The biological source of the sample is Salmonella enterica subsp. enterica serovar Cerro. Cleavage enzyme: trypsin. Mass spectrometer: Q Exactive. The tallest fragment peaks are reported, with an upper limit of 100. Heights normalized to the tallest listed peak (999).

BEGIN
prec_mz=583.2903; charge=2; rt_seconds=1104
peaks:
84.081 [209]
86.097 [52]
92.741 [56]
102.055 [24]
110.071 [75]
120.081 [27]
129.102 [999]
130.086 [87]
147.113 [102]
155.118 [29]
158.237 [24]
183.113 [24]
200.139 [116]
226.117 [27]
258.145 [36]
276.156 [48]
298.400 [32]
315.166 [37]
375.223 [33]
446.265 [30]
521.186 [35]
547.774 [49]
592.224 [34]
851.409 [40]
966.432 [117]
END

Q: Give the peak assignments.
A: 147.11 is y1 +K; 276.16 is y2 +E; 375.22 is y3 +V; 446.27 is y4 +A; 851.41 is y7 +FEE; 966.43 is y8 +D; 547.77 is y9++ +K; 200.14 is b2 +AK; 315.17 is b3 +D; 129.10 is y1-H2O; 130.09 is y1-NH3; 258.15 is y2-H2O; 183.11 is b2-NH3; 521.19 is DFEE internal; 84.08 is Imm-K-NH3; 102.06 is Imm-E; 120.08 is Imm-F

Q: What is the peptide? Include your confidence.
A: AKDFEEAVEK, 0.99

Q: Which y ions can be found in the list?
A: y1, y2, y3, y4, y7, y8 and y9.

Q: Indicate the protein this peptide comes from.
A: Aldehyde-alcohol dehydrogenase (adhE, A0A2T9QFM1), residues 346 to 355; the same sequence is also encoded elsewhere (other genes: 1).

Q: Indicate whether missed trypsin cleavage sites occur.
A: Yes, 1: after K2.